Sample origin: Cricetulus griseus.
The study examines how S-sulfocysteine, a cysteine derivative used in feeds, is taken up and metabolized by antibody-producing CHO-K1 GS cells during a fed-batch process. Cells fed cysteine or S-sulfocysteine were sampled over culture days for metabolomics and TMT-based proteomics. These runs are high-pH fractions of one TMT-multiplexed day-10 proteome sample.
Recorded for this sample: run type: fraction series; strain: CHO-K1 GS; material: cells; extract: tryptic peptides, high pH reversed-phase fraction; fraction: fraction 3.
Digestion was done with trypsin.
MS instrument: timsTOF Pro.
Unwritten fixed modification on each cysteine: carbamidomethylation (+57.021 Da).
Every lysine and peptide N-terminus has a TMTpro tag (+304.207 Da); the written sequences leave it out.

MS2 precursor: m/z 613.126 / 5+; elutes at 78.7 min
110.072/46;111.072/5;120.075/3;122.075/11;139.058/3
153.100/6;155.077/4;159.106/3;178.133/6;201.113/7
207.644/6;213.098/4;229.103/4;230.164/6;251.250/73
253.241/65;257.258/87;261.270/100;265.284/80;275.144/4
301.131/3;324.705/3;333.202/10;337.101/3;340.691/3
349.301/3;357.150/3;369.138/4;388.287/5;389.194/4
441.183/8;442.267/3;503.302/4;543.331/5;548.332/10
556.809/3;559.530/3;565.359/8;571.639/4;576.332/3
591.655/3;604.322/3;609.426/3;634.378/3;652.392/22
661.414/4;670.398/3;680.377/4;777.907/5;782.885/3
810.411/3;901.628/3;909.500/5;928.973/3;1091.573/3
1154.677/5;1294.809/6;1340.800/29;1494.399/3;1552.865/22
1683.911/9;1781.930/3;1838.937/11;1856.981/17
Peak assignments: {"565.359": "y2", "652.392": "y3", "442.267": "b1", "543.331": "b2", "680.377": "b3", "340.691": "b3++", "1340.800": "b6", "1552.865": "b8", "571.639": "b9+++", "1856.981": "b11", "928.973": "b11++", "1091.573": "b14++", "548.332": "y2-NH3", "634.378": "y3-H2O", "1781.930": "b10-H2O", "1838.937": "b11-H2O", "661.414": "int IDK", "110.072": "imm. H"}
Proposed peptide: HTHIDKPDCSGPPMDISNK
Confidence: high
Other contenders: none close
PTMs: only the fixed ones; Chemical formula: C113[13C]21H216N30[15N]6O40S2; Matched intensity: 25%; Cleavages seen: 10 of 18; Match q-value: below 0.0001; Precursor neutral mass: 3060.594 Da